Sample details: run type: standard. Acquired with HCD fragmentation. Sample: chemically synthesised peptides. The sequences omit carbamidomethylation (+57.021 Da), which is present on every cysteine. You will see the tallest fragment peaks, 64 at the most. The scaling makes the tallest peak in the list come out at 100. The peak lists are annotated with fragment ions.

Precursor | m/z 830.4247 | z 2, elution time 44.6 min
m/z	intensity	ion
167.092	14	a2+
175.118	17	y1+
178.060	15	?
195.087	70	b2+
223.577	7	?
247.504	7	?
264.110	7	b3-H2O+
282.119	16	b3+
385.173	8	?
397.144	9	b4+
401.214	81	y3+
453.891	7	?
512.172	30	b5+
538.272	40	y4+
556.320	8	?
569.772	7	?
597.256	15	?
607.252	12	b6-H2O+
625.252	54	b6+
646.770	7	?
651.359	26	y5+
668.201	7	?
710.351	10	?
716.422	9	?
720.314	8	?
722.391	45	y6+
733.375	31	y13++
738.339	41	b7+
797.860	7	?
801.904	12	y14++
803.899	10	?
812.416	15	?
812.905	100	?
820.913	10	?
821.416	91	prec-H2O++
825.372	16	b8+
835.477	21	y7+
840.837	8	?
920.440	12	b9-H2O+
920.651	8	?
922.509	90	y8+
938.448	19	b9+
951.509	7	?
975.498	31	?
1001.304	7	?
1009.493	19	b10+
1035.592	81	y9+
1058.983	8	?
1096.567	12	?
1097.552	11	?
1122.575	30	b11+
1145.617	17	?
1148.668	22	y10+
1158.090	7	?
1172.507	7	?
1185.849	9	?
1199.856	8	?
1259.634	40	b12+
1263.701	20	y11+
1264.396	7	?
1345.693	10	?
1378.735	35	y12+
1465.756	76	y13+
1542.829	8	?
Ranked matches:
* GHSDDIISLALHPER	confident, 99%
PTMs: none; Matched intensity: 72%; Cleavages seen: 13 of 14; Neutral mass: 1658.835 Da; Residues whose order the peaks leave open: P13-E14